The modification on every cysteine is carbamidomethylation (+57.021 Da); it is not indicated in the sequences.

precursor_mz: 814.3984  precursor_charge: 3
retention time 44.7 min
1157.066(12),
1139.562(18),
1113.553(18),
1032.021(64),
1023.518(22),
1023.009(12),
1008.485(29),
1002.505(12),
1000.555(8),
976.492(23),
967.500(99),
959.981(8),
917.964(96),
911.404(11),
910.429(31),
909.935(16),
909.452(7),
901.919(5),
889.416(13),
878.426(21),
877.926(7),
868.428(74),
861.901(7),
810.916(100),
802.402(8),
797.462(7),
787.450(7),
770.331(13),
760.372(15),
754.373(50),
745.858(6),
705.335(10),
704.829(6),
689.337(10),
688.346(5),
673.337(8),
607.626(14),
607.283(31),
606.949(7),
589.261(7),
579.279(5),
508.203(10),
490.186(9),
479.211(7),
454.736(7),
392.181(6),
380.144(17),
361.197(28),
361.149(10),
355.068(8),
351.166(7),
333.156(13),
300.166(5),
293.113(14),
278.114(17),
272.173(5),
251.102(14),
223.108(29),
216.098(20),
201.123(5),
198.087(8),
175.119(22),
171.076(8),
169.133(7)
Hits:
1. GASYEVVDIPRDHLEAAQEWR	almost certain, 99%
Elemental formula: C107H161N31O35
Mass error: -1.5 ppm
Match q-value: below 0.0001
Source protein: Elongation factor G (fusA, Q0RRS4)
Residues: 194-214
Measured neutral mass: 2440.173 Da
Residues the ladder does not order: G1-A2, P10-D12, A17-E19
Fragment annotation: 175.119 = y1, 198.087 = b3-H2O, 216.098 = b3, 223.108 = int SY-CO, 251.102 = int SY, 293.113 = int YE, 361.149 = b4-H2O, 361.197 = y2, 380.144 = int SYE, 392.181 = int YEV, 479.211 = int SYEV, 508.203 = b5, 589.261 = b6-H2O, 689.337 = y5, 745.858 = y12-NH3++, 754.373 = y12++, 760.372 = y6, 802.402 = y13-NH3++, 810.916 = y13++, 868.428 = y14++, 889.416 = y7, 909.452 = y15-NH3++, 917.964 = y15++, 967.500 = y16++, 1002.505 = y8, 1023.009 = y17-H2O++, 1023.518 = y17-NH3++, 1032.021 = y17++, 1113.553 = y18++, 1139.562 = y9, 1157.066 = y19++

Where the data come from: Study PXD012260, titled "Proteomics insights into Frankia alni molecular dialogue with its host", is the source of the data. The sample was obtained from Frankia alni ACN14a. Sample details: strain: ACN14a. The proteins had been digested by trypsin. The instrument used was Q Exactive.